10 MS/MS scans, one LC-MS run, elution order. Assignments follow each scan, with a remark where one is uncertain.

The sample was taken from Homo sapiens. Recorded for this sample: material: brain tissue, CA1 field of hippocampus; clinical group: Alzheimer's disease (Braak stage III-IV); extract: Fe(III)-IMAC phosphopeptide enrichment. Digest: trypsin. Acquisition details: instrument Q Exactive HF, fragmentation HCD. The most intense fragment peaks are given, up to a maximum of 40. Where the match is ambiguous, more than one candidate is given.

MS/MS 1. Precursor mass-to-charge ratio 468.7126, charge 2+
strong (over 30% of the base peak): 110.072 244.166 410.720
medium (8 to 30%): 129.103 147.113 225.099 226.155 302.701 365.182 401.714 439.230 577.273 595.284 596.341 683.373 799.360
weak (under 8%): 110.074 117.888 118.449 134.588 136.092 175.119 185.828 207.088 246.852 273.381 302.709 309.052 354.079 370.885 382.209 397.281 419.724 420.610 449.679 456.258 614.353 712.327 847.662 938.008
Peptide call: HSTLSS(+79.97)PK
Est. probability: 0.90
Close rivals: HSTLS(+79.97)SPK (0.10)
Cleavages seen: 5 of 7; Source protein: Pleckstrin homology domain-containing family A member 5 (PLEKHA5, Q9HAU0); Residues: 521-528; Order not shown by the fragments: T3-L4, S5-S6
Peak identities (top candidate): y1 147.11; y2 244.17; y6 712.33; y7 799.36; b2 225.10; b4 439.23; y1-H2O 129.10; y2-H2O 226.16; y6-H3PO4 614.35; b2-H2O 207.09; b6-H3PO4 595.28; parent-H3PO4(2+) 419.72; immonium H 110.07

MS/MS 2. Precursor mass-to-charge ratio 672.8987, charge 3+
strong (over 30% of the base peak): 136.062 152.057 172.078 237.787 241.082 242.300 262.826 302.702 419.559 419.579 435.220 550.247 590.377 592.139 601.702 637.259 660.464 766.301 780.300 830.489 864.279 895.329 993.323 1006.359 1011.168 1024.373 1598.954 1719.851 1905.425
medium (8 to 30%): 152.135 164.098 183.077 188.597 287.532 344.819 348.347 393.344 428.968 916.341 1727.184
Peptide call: HS(+79.97)LDSDEEEDDDDGGSSK
Est. probability: 0.65
Close rivals: HSLDS(+79.97)DEEEDDDDGGSSK (0.25)
Source protein: CD2 antigen cytoplasmic tail-binding protein 2 (CD2BP2, O95400); Residues: 45-62
Peak identities (top candidate): y5 435.22; y6 550.25; y8 780.30; y9 895.33; y10 1024.37; b7 864.28; b8 993.32; y10-H2O 1006.36; b6-H3PO4 637.26; b7-H3PO4 766.30

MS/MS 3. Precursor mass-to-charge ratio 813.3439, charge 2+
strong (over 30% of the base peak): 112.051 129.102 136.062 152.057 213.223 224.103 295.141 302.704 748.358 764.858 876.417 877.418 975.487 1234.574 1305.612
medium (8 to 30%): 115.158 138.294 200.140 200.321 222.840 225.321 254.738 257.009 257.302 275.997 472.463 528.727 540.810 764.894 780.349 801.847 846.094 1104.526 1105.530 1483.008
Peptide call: S(+79.97)PGAEEVQSQEQTR
Est. probability: 0.90
Cleavages seen: 4 of 13; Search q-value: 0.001; Source protein: Synaptotagmin-like protein 5 (SYTL5, Q8TDW5); Residues: 147-160; Order not shown by the fragments: S1-E5, S9-R14
Peak identities: y6 748.36; y7 876.42; y8 975.49; y9 1104.53; b3-H3PO4 224.10; b4-H3PO4 295.14; b8-H3PO4 780.35; y7 iso1 877.42; y9 iso1 1105.53

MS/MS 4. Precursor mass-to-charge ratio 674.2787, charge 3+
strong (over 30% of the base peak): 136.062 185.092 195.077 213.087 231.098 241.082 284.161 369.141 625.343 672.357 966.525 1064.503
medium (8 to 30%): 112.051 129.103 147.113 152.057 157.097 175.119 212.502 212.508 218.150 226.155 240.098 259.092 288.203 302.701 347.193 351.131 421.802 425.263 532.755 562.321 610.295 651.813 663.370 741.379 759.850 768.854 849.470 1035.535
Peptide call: EEQTDTS(+79.97)DGESVTHHIR
Est. probability: 0.95
Cleavages seen: 8 of 16; Source protein: Guanine nucleotide-binding protein-like 1 (GNL1, P36915); Residues: 45-61; Order not shown by the fragments: Q3-D8, G9-E10, S11-V12
Peak identities: y1 175.12; y2 288.20; y3 425.26; y4 562.32; y5 663.37; y7 849.47; y9 1035.54; b2 259.09; y11-H3PO4(2+) 610.30; y14-H3PO4(2+) 768.85; b2-H2O 241.08; b3-H2O 369.14; a2 231.10

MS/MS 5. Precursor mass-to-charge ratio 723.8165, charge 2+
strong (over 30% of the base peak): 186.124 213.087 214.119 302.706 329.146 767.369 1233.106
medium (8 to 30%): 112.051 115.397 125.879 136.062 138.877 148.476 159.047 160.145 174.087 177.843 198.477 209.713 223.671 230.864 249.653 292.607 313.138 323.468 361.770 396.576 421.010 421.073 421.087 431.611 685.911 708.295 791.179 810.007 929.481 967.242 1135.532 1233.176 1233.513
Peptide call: NVDLAS(+79.97)PEEHQK
Est. probability: 0.90
Cleavages seen: 3 of 11; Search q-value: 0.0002; Source protein: Protein PALS1 (PALS1, Q8N3R9); Residues: 20-31; Order not shown by the fragments: N1-V2, L4-S6, P7-K12
Peak identities: y6 767.37; y10 1233.51; b2 214.12; b3 329.15; y10-H3PO4 1135.53; a2 186.12

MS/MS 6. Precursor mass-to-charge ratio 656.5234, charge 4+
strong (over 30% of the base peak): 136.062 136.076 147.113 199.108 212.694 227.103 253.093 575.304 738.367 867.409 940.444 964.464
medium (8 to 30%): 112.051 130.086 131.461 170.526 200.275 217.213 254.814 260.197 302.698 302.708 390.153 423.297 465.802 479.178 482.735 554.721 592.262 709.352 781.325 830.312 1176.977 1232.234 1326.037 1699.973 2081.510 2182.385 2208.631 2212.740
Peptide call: DHHSTHYRAS(+79.97)EEEPEYGEEIK
Est. probability: 0.35
Close rivals: DHHS(+79.97)THYRASEEEPEYGEEIK (0.30); DHHST(+79.97)HYRASEEEPEYGEEIK (0.15)
Source protein: Secretogranin-1 (CHGB, P05060); Residues: 326-346
Peak identities (top candidate): y1 147.11; y2 260.20; y5 575.30; y6 738.37; y7 867.41; y8 964.46; y8(2+) 482.74; b2 253.09; b3 390.15; b13(2+) 830.31; y1-NH3 130.09; b13-H3PO4(2+) 781.33; int(EP-CO) 199.11; int(EP) 227.10; int(EYGE) 479.18; immonium Y 136.08

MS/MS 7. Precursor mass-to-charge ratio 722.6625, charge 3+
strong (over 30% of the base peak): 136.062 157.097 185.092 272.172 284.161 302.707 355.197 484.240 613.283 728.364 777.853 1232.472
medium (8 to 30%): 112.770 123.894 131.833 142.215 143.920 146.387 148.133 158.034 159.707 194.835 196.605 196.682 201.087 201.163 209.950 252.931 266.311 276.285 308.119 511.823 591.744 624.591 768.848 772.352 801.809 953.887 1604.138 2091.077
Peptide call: SPVAEEPGGGGSSSSEAKLS(+79.97)PR
Est. probability: 0.70
Close rivals: SPVAEEPGGGGSSSS(+79.97)EAKLSPR (0.05); SPVAEEPGGGGSSS(+79.97)SEAKLSPR (0.05); SPVAEEPGGGGSS(+79.97)SSEAKLSPR (0.05); other (0.15)
Source protein: SH3 domain-binding protein 5-like (SH3BP5L, Q7L8J4); Residues: 30-51
Peak identities (top candidate): y2 272.17; b2 185.09; b3 284.16; b4 355.20; b5 484.24; b6 613.28; y16-H3PO4(2+) 728.36; a2 157.10; int(AE) 201.09

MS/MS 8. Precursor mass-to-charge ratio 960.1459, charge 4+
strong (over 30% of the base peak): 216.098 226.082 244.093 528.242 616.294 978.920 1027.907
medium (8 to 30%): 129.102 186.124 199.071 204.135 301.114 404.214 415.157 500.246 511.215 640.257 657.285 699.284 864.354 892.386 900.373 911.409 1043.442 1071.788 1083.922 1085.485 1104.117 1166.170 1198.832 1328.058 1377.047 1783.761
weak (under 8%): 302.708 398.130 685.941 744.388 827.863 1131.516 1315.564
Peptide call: NEGNLENEGKPEDEVEPDDEGKS(+79.97)DEEEKPDAEGK
Est. probability: 0.90
Cleavages seen: 15 of 33; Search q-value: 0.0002; Source protein: Transcription elongation factor A protein-like 6 (TCEAL6, Q6IPX3); Residues: 8-41; Order not shown by the fragments: N1-E2, N7-E8, G9-K10, P11-V15, P17-D19, E20-D24, P29-D30, A31-E32, G33-K34
Peak identities: y2 204.14; y4 404.21; y6 616.29; y7 744.39; y10 1131.52; y15(2+) 864.35; y18(2+) 1027.91; y24(2+) 1377.05; y29(3+) 1104.12; y32(3+) 1198.83; b2 244.09; b3 301.11; b4 415.16; b5 528.24; b6 657.29; b8 900.37; b10 1085.49; b15(2+) 827.86; b16 1783.76; b16(2+) 892.39; y1-H2O 129.10; y2-H2O 186.12; y12-H3PO4 1315.56; y18-H3PO4(2+) 978.92; y19-H3PO4(2+) 1043.44; y19-NH3(2+) 1083.92; y24-H3PO4(2+) 1328.06; b2-H2O 226.08; b4-NH3 398.13; b5-NH3 511.22; b6-NH3 640.26; a2 216.10; a5 500.25; int(PEDEVE) 699.28

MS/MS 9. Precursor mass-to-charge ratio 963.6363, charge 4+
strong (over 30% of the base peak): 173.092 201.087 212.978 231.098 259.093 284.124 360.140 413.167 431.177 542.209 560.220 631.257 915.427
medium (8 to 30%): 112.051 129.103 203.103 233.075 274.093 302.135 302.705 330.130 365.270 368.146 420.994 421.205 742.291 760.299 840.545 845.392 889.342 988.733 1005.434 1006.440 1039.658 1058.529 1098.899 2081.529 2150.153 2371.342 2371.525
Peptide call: AETEEAEEPEEDGEEHVC(+57.02)VSASKHS(+79.97)PTEDEESAK
Est. probability: 0.35
Close rivals: AETEEAEEPEEDGEEHVC(+57.02)VS(+79.97)ASKHSPTEDEESAK (0.10); AETEEAEEPEEDGEEHVC(+57.02)VSAS(+79.97)KHSPTEDEESAK (0.10); other (0.45)
Peak identities (top candidate): y9 1005.43; b2 201.09; b3 302.14; b4 431.18; b5 560.22; b6 631.26; b7 760.30; b8 889.34; y1-H2O 129.10; b3-H2O 284.12; b4-H2O 413.17; b5-H2O 542.21; b7-H2O 742.29; a2 173.09; int(ET-CO) 203.10; int(ET) 231.10; int(EE) 259.09; int(EEA) 330.13; int(ETE) 360.14; y9 iso1 1006.44

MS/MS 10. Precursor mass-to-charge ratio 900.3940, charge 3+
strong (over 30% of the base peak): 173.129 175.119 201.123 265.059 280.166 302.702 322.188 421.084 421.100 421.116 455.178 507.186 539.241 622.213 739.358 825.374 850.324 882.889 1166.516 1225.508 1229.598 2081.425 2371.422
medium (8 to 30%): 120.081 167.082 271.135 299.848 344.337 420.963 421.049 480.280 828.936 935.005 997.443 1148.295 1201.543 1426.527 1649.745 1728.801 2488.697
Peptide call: SLPS(+79.97)LEDIDPDVLDSM(+15.99)HSLGC(+57.02)FR
Est. probability: 0.85
Close rivals: S(+79.97)LPSLEDIDPDVLDSM(+15.99)HSLGC(+57.02)FR (0.05)
Cleavages seen: 8 of 22; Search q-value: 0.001; Source protein: Serine/threonine-protein kinase BRSK2 (BRSK2, Q8IWQ3); Residues: 291-313; Order not shown by the fragments: S1-L2, P3-I8, P10-L13, D14-H17, S18-L19, G20-C21
Peak identities (top candidate): y1 175.12; y2 322.19; y4 539.24; y6 739.36; y10 1225.51; y14 1649.75; y14(2+) 825.37; y15(2+) 882.89; b2 201.12; b3-H2O 280.17; b5-H3PO4 480.28; a2 173.13; int(PS(+79.97)LE) 507.19; int(PS(+79.97)LED) 622.21; immonium F 120.08